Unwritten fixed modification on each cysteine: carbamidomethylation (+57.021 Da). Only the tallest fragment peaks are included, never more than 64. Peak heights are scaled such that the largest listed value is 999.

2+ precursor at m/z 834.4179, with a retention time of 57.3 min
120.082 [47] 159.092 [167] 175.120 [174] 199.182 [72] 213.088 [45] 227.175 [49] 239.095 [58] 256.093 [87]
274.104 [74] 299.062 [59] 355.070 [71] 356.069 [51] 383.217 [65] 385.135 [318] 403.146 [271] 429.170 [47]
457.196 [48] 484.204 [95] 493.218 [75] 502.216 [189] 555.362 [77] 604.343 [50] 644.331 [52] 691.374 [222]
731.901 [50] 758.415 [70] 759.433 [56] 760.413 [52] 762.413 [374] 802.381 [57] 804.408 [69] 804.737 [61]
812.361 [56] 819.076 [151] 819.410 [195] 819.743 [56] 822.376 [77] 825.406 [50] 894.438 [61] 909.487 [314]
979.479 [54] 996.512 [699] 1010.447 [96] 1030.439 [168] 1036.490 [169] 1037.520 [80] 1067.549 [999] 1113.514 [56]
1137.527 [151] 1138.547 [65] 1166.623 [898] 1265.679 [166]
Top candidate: DGTEVVASFASSSALAR
Estimated confidence: firm
Calculated monoisotopic mass: 1666.8162 Da | Precursor error: +3.0 ppm | Explained intensity: 65% | Bond coverage: 10 of 16 | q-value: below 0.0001 | Source protein: ModeA, molybdenum ABC transporter, periplasmic molybdenum-binding protein (modA, Q579Z5) | Protein positions: 49-65 | Stretches of unproven order: D1-T3, S12-A16
Annotated peaks: imm. F (120.082), y1 (175.120), b3-H2O (256.093), b3 (274.104), b4-H2O (385.135), b4 (403.146), b5-H2O (484.204), b5 (502.216), y6 (604.343), y7 (691.374), y8 (762.413), parent-H2O^2 (825.406), y9 (909.487), y10-NH3 (979.479), y10 (996.512), y11 (1067.549), y12 (1166.623), y13 (1265.679)

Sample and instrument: The sample was taken from Brucella abortus. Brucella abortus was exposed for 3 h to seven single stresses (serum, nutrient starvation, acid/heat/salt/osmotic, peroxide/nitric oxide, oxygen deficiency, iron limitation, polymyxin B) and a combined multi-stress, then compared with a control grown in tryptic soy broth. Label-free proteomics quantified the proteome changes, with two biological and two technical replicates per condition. Sample conditions: strain: 104-M; material: cells. The digest was prepared with trypsin. Spectrometer: Q Exactive.